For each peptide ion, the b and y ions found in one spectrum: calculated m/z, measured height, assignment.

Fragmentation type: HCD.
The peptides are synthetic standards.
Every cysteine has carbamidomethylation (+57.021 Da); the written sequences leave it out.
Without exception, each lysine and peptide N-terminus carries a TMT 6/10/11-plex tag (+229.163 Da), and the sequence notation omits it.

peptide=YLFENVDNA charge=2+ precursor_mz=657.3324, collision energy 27
> {1110.567, 35} <b7>
> {995.540, 34} <b6>
> {896.472, 100} <b5>
> {782.429, 49} <b4>
> {653.386, 48} <b3>
> {532.236, 1} <y5>
> {506.318, 26} <b2>
> {418.193, 2} <y4>
> {393.234, 4} <b1>
> {319.125, 15} <y3>
> {204.098, 23} <y2>

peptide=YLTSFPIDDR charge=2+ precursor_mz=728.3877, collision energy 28
> {1281.656, 16} <b9>
> {1166.630, 51} <b8>
> {1063.542, 10} <y9>
> {950.458, 9} <y8>
> {849.410, 6} <y7>
> {841.466, 21} <b5>
> {762.378, 4} <y6>
> {694.397, 10} <b4>
> {615.310, 6} <y5>
> {607.365, 7} <b3>
> {506.318, 11} <b2>
> {405.173, 2} <y3>
> {393.234, 16} <b1>
> {290.146, 100} <y2>
> {175.119, 34} <y1>

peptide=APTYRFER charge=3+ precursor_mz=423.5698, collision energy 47
> {662.371, 1} <b4>
> {499.308, 12} <b3>
> {484.751, 3} <y7^2>
> {451.230, 17} <y3>
> {436.225, 2} <y6^2>
> {409.740, 2} <b5^2>
> {398.260, 7} <b2>
> {385.701, 2} <y5^2>
> {304.162, 9} <y2>
> {301.207, 100} <b1>
> {226.119, 4} <y3^2>
> {175.119, 48} <y1>